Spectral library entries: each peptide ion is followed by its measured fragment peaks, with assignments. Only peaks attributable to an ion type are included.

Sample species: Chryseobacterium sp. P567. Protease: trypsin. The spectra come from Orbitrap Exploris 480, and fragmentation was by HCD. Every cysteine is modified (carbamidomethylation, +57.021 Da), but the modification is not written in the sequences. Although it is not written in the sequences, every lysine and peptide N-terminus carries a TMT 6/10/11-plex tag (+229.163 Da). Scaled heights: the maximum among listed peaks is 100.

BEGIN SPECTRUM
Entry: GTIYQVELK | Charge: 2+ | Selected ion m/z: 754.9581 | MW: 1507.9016
#m/z|интенсивность|отнесение
136.076|4|Imm-Y
230.170|100|cleaved tag
259.196|6|a1
287.192|21|b1
292.129|8|int YQ
360.244|17|a2
370.229|4|b2-H2O
376.276|71|y1
388.239|67|b2
473.328|31|a3
489.360|64|y2
501.323|69|b3
600.390|7|y3-H2O
618.402|57|y3
636.392|17|a4
664.386|55|b4
717.470|52|y4
745.952|32|precursor-H2O 2+
764.449|19|a5
792.444|92|b5
827.521|6|y5-H2O
828.500|8|y5-NH3
845.527|35|y5
863.518|8|a6
891.512|51|b6
992.560|10|a7
1008.590|65|y6
1020.555|77|b7
1121.677|20|y7
1133.639|31|b8
1222.725|12|y8
END SPECTRUM
Match confidence: 99%